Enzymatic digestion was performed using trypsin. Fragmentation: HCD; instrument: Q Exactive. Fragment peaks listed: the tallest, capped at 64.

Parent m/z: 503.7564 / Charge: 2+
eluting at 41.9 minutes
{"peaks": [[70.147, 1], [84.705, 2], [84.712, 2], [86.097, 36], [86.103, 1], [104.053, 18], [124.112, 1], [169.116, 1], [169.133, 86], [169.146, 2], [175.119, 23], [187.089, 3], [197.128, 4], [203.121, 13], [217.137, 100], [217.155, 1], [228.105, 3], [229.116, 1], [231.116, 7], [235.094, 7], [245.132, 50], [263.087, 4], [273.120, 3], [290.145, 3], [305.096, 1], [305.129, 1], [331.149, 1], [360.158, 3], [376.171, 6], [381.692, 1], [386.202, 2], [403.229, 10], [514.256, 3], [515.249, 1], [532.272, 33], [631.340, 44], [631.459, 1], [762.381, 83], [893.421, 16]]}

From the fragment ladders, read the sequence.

The precursor ion at m/z 503.7564 carries charge 2+, so its neutral mass is 1005.498 Da.

y ions in order from the C-terminus, measured from water plus a proton (19.018):
y1 175.119: +156.101 = R
y2 290.145: +115.026 = D
y3 403.229: +113.084 = L/I
y4 532.272: +129.043 = E
y5 631.340: +99.068 = V
y6 762.381: +131.041 = M
y7 893.421: +131.040 = M
Delta mass, final y ion to intact peptide (MH+): 113.08 = L/I

Series: b; read from: N-terminus; start: a proton (1.007):
b2 245.132: +244.125 = a gap that fits F + P, or L/I + M (order open)
b3 376.171: +131.039 = M

Spectrum assigned to LMMVELDR (calc. 1005.499 Da). Telling L from I takes more than these masses.

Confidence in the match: 0.99
Marked peaks: imm L/I 86.097 | imm M 104.053 | y1 175.119 | int MV-CO 203.121 | a2 217.137 | int VE 229.116 | int MV 231.116 | int MM-CO 235.094 | b2 245.132 | int MM 263.087 | y2-NH3 273.120 | y2 290.145 | int MVE 360.158 | b3 376.171 | y6++ 381.692 | y3-NH3 386.202 | y3 403.229 | y4-NH3 515.249 | y4 532.272 | y5 631.340 | y6 762.381 | y7 893.421